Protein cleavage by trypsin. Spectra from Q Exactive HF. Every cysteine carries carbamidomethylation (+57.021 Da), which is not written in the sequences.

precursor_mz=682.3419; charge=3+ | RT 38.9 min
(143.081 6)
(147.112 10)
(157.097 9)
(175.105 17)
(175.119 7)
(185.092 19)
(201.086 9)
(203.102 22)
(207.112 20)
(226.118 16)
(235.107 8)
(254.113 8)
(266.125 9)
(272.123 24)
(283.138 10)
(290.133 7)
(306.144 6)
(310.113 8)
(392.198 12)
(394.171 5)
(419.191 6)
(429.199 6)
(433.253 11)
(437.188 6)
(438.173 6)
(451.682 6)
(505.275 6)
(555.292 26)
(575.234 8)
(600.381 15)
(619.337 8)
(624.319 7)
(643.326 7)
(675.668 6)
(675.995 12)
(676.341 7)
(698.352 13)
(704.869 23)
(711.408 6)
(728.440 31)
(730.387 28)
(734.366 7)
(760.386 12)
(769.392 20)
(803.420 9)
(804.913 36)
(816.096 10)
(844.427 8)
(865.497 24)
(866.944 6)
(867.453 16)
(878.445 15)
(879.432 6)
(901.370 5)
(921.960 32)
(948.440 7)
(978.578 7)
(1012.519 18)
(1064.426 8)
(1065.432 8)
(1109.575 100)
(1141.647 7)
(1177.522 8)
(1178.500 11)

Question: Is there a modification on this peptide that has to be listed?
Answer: No, none to report.

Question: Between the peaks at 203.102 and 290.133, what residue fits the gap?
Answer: Gap: 87.031 | Match: serine (S) | Residue mass: 87.032

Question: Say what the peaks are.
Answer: y1 147.112, y4 392.198, y5 505.275, y7 730.387, y8 844.427, y10 1012.519, y11 1109.575, y11^2 555.292, y12^2 619.337, y14^2 704.869, y15^2 769.392, y16^2 804.913, y17^2 878.445, y18^2 921.960, b2 203.102, b3 290.133, y15-H2O^2 760.386, b2-H2O 185.092, b3-H2O 272.123, b4-H2O 419.191, a2 175.105, p-H2O^3 676.341, int. AE 201.086, int. SF-CO 207.112, int. PQ 226.118, int. SF 235.107, int. PAN 283.138, int. SFA 306.144

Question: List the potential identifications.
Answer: TTSFAEGNKPPANPQLGGMK
Reliability: confident

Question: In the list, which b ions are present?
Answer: b2 and b3.

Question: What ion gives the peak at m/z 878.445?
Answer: m/z 878.445 is identified as y17^2, representing the last 17 residues (FAEGNKPPANPQLGGMK), charge 2+.

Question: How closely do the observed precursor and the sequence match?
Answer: Against the calculated m/z of 682.3422, the error is -0.4 ppm.